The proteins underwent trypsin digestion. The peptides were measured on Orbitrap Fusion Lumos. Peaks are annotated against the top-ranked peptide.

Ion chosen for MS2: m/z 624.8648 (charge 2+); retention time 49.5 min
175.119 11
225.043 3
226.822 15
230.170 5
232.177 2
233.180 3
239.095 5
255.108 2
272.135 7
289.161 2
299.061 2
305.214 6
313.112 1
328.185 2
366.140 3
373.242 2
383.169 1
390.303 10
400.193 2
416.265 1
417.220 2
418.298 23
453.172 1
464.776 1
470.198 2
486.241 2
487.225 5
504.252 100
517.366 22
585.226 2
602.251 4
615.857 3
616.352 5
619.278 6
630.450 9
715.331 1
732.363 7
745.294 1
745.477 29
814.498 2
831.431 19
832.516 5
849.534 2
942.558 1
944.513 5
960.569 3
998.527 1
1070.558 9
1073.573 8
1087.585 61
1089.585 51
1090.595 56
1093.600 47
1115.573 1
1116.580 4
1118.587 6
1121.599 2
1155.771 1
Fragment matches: y1 175.12 | y2 289.16 | y3 417.22 | y4 504.25 | y5 619.28 | y6 732.36 | y7 831.43 | b1 418.30 | b2 517.37 | b3 630.45 | b4 745.48 | b5 832.52 | b6 960.57 | y2-NH3 272.14 | y3-NH3 400.19 | y4-H2O 486.24 | y4-NH3 487.23 | y5-NH3 602.25 | y6-NH3 715.33 | b5-H2O 814.50 | b6-H2O 942.56 | a1 390.30 | p-H2O 2+ 615.86 | p-NH3 2+ 616.35 | int VID 328.19 | whole tag 305.21
Best candidate: (+304.21)-IVIDSQNR, moderate, 75% or (+304.21)-IVLDSQNR, very low, 25%
I/L variants: identical fragment masses.